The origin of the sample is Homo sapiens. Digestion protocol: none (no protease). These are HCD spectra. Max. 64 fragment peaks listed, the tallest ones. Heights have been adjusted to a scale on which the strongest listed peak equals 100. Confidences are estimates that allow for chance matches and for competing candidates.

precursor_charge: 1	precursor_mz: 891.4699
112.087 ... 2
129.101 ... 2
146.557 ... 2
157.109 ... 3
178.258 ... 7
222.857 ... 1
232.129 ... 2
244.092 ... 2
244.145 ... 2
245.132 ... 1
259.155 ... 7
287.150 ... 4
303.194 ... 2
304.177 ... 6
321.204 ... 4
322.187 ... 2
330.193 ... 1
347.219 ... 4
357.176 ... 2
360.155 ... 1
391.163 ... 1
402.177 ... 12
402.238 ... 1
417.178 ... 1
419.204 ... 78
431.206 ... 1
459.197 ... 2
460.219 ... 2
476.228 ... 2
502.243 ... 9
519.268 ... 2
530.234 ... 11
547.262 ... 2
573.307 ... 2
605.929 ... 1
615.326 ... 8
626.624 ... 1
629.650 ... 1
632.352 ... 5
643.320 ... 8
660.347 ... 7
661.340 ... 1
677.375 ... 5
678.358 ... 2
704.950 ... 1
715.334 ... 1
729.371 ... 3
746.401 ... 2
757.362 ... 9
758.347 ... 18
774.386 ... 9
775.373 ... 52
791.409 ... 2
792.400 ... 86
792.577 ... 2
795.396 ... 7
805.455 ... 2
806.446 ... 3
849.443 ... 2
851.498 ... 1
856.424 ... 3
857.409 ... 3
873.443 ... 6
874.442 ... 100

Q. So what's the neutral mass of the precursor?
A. Evaluating 1 × (m/z − 1.00728) gives 890.463 Da.

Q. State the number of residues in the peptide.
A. Number of residues: 8.

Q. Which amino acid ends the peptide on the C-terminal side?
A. Valine [V].

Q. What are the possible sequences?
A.
- RFDGALNV [high, 99%]

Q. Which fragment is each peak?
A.
ion	m/z
imm. R-NH3	112.087
y2	232.129
DGA internal	244.092
b2	304.177
DGAL internal	357.176
FDGA internal	391.163
b3	419.204
b4-NH3	459.197
b4	476.228
a5	519.268
b5-NH3	530.234
b5	547.262
a6	632.352
b6-NH3	643.320
b6	660.347
b7-NH3	757.362
b7	774.386
precursor-NH3	874.442

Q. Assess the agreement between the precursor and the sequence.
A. The m/z should be 891.4683 in theory, so the error is +1.8 ppm.

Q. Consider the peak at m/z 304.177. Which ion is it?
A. It is b2 at m/z 304.177: the first 2 residues (RF), charge 1+.